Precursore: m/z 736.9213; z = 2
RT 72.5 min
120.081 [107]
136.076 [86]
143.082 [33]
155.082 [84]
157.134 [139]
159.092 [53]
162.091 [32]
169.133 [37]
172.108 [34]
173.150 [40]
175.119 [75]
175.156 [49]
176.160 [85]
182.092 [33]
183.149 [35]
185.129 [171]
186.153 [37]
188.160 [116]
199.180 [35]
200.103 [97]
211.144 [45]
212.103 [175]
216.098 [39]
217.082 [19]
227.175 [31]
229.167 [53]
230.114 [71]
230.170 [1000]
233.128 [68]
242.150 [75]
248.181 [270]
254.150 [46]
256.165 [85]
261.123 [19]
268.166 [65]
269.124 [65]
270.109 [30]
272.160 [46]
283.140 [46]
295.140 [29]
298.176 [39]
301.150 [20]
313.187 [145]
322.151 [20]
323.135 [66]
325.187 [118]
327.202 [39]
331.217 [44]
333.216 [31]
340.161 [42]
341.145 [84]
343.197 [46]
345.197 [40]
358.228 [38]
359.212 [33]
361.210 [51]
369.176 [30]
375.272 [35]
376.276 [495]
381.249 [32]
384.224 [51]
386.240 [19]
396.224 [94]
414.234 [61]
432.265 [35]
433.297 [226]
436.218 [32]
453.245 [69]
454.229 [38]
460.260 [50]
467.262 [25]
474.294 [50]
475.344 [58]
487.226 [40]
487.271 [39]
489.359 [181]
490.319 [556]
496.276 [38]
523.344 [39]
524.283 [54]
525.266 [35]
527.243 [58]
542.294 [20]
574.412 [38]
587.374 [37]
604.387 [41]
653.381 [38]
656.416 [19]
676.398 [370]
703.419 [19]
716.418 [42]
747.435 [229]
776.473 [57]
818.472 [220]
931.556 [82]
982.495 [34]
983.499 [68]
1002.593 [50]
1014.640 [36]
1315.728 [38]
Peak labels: 230.17 (cleaved tag), 490.32 (y3), 376.28 (y1), 676.40 (y4), 747.44 (y5), 433.30 (y2), 818.47 (y6), 212.10 (ASA-18 internal), 185.13 (b2), 313.19 (b3), 157.13 (a2), 256.17 (ALA internal), 931.56 (y7), 230.11 (ASA internal), 453.25 (b5-18), 524.28 (b6-18), 159.09 (Imm-W), 384.22 (b4), 1002.59 (y8), 272.16 (SAL internal), 343.20 (ASAL internal), 254.15 (SAL-18 internal), 327.20 (ALAA internal), 454.23 (b5-17), 525.27 (b6-17), 542.29 (b6)
Top candidate: ALQASALAAWGGK(+229.16), probability 0.99
Modifications: a TMT 6/10/11-plex tag on K13 | Formula: C64[13C]4H110N17[15N]O18 | Theoretical neutral mass: 1471.8350 Da | Precursor error: -4.7 ppm | Cleavages seen: 11 of 12 | From protein: Fructose-bisphosphate aldolase B (Aldob, Q91Y97) | Protein's organism: Mus musculus | Measured neutral mass: 1471.828 Da | Order not shown by the fragments: A1-L2

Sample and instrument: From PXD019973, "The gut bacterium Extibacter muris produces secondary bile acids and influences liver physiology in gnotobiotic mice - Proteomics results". The sample under study is from Mus musculus. Sample details: material: liver. Cleaved with trypsin. Data acquired on Q Exactive HF.